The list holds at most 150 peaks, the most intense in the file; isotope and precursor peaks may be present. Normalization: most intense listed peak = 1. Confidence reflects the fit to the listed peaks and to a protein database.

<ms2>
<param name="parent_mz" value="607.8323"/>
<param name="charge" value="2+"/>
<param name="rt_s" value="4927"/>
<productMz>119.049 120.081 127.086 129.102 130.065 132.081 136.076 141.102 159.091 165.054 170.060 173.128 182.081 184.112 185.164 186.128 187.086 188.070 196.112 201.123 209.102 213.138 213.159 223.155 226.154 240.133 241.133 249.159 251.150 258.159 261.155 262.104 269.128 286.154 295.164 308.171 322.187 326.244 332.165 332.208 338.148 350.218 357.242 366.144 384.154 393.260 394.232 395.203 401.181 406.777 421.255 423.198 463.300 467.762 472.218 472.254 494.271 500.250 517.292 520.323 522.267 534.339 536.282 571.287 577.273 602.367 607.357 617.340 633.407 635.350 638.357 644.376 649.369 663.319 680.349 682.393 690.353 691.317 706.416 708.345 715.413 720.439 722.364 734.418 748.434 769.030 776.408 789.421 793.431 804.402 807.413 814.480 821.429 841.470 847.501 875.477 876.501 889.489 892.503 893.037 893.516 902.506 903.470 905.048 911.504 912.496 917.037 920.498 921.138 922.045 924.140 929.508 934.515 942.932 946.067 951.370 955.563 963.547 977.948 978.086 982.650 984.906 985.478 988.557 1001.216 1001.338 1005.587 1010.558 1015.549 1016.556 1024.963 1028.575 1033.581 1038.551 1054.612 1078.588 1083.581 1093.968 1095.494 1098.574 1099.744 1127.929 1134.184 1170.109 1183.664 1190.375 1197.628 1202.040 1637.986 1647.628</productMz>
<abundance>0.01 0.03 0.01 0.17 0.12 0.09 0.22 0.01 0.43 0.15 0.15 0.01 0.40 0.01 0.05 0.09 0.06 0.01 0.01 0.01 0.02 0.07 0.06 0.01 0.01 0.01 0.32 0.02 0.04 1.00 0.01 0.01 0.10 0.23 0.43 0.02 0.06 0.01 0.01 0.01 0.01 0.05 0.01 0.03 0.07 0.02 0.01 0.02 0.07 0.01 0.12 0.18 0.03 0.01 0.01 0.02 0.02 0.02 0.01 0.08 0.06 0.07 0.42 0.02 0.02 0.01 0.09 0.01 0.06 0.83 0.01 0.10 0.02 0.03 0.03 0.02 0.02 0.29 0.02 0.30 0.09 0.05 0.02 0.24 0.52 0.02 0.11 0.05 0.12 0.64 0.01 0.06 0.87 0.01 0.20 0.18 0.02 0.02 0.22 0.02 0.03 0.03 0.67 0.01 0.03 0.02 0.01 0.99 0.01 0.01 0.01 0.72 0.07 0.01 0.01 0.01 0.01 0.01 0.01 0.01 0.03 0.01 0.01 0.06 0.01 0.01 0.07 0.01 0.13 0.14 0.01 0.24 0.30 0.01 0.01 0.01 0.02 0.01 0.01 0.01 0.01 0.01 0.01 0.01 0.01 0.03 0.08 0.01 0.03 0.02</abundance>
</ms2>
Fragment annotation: 258.159 a2; 920.498 b8; 821.429 b7; 929.508 y8; 295.164 y2; 159.091 imm. W; 182.081 y1; 708.345 b6; 1033.581 b9; 1028.575 y9; 286.154 b2; 136.076 imm. Y; 892.503 a8; 423.198 internal DVAH; 793.431 a7; 421.255 internal VAHL; 644.376 y5; 715.413 y6; 401.181 b3; 1005.587 a9; 213.159 internal LV; 814.480 y7; 322.187 internal AHL; 350.218 internal HLV; 185.164 internal LV-CO; 251.150 internal HL; 911.504 y8-H2O; 463.300 internal HLVL; 680.349 a6; 571.287 b5; 308.171 internal VAH; 209.102 internal AH; 500.250 b4; 472.254 a4; 1010.558 y9-H2O; 394.232 y3; 517.292 b9++; 223.155 internal HL-CO; 326.244 internal LVL
Putative peptide: WVDVAHLVLY (99%)
Elemental formula: C60H87N13O14 | Monoisotopic mass: 1213.6495 Da | Precursor mass error: +0.4 ppm | Intensity explained: 51% | Cleavages seen: 9 of 9 | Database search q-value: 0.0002 | Protein: PHD finger protein 1 (PHF1, O43189) | Protein positions: 251-260 | Stretches of unproven order: none

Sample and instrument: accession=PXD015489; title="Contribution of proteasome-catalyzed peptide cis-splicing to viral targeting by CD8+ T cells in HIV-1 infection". Taxon: Homo sapiens. Digestion protocol: none (no protease). For these measurements the instrument was Orbitrap Fusion Lumos.